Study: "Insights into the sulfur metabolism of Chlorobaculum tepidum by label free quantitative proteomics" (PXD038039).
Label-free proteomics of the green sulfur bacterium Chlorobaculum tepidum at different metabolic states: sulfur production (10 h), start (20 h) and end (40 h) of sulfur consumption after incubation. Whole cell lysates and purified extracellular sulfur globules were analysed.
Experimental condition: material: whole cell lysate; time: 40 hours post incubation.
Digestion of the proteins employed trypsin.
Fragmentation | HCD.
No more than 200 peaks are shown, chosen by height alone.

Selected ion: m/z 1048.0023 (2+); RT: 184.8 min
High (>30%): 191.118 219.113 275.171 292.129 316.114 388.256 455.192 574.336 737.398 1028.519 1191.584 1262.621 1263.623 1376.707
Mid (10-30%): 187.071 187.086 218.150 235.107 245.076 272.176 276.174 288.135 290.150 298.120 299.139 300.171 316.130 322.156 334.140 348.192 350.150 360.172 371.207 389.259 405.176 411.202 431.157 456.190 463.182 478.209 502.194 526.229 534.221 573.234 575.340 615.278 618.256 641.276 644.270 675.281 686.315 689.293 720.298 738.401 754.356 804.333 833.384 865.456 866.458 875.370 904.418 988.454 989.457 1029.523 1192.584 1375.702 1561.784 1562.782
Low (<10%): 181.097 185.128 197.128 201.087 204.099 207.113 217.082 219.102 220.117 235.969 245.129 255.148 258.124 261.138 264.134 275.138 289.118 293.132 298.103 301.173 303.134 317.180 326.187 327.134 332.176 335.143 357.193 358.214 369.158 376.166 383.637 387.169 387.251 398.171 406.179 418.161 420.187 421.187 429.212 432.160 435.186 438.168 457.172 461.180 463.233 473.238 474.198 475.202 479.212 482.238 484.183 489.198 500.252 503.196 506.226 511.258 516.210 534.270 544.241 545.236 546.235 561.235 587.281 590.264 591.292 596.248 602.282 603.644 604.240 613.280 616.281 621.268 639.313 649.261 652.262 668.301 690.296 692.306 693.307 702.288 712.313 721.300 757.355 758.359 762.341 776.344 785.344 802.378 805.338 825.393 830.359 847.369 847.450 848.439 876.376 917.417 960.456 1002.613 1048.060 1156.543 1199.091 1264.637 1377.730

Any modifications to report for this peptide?
No.

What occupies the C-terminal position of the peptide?
That is lysine (K).

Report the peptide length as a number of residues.
Residue count: 17.

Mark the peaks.
275.171 y3, 191.118 a2, 219.113 b2, 388.256 y4, 574.336 y5, 292.129 int. YQ, 455.192 int. YYQ, 1263.623 y10 isotope, 737.398 y6, 1262.621 y10, 1191.584 y9, 1028.519 y8, 316.114 int. ADE, 1376.707 y11 isotope, 334.140 int. FAD, 1192.584 y9 isotope, 431.157 int. DEW, 1375.702 y11, 865.456 y7, 1029.523 y8 isotope, 245.076 int. DE, 720.298 b6, 350.150 int. YW, 272.176 int. WL-CO, 502.194 int. ADEW, 300.171 int. WL, 738.401 y6 isotope, 187.071 int. AD, 405.176 b4, 290.150 b3, 478.209 int. QYW, 526.229 int. AYYQ, 575.340 y5 isotope, 316.130 int. EW, 463.182 int. FADE, 218.150 y2, 833.384 b7, 299.139 int. YY-CO, 389.259 y4 isotope, 371.207 int. WLA, 534.221 b5, 904.418 b8, 235.107 int. AY, 641.276 int. YQYW, 411.202 int. EWL-H2O, 618.256 int. YYQY, 1561.784 y12, 276.174 y3 isotope, 298.120 int. EW-H2O, 322.156 int. YW-CO, 348.192 int. LAY, 288.135 int. EW-CO, 1562.782 y12 isotope, 866.458 y7 isotope, 591.292 int. QYWI, 503.196 int. ADEW isotope, 387.169 b4-H2O, 293.132 int. YQ isotope, 327.134 int. YY, 463.233 int. YWI, 692.306 a6, 544.241 int. DEWL, 406.179 b4 isotope, 398.171 int. AYY, 702.288 b6-H2O, 298.103 int. ADE-H2O, 516.210 b5-H2O, 357.193 int. WIG, 721.300 b6 isotope, 506.226 a5, 207.113 int. AY-CO, 693.307 a6 isotope, 534.270 int. WLAY, 185.128 int. LA, 264.134 int. YQ-CO, 1264.637 y10 2nd isotope, 479.212 int. QYW isotope, 429.212 int. EWL, 335.143 int. FAD isotope, 301.173 int. WL isotope, 511.258 int. LAYY, 217.082 int. DE-CO, 432.160 int. DEW isotope, 220.117 b2 isotope, 500.252 int. EWLA

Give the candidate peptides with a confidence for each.
AFADEWLAYYQYWIGAK - 0.99

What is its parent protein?
Ferritin/DPS domain-containing protein (CT1328, Q8KCT3), residues 23 to 39.